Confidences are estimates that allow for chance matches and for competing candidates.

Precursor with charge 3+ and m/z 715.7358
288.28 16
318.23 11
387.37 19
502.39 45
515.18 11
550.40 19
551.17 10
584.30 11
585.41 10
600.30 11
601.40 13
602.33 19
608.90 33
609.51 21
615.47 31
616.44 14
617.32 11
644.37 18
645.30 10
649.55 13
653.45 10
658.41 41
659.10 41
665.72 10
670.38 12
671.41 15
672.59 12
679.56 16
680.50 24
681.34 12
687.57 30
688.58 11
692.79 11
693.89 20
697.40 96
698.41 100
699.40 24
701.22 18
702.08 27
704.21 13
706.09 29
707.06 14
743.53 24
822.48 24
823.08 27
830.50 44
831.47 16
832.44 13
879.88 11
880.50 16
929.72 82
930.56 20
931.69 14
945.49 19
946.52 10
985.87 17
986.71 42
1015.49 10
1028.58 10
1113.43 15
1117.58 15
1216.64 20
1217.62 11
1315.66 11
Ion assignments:
y2 288.28
y3 387.37
y4 502.39
y5 615.47
y6 743.53
y7 830.50
b10 945.49
b12 1117.58
b13 1216.64
b13^2 608.90
b14^2 658.41
b15^2 702.08
b17^2 822.48
y10^2 or b12-18^2 550.40
b19^2 or y8 929.72
b11-18 or y9 1028.58
y5 iso1 616.44
y7 iso1 831.47
b10 iso1 946.52
b13 iso1 1217.62
Rank 1: LAVFDASGAITAVVSQLDVIR, 99%
Elemental formula: C96H161N25O30
Calculated mass: 2144.1841 Da
Error: +0.7 ppm
Share of listed intensity explained: 37%
Neutral mass: 2144.186 Da
Order not shown by the fragments: L1-I10, T11-A12, I20-R21

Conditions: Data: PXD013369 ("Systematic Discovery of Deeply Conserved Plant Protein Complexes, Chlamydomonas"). This one is from Chlamydomonas reinhardtii. Sample details: run type: fraction series; material: whole cells; fraction: 50. Proteins were cut into peptides with trypsin. Ion dissociation was performed by CID. Low-resolution MS/MS; allow 0.5 m/z on fragment masses.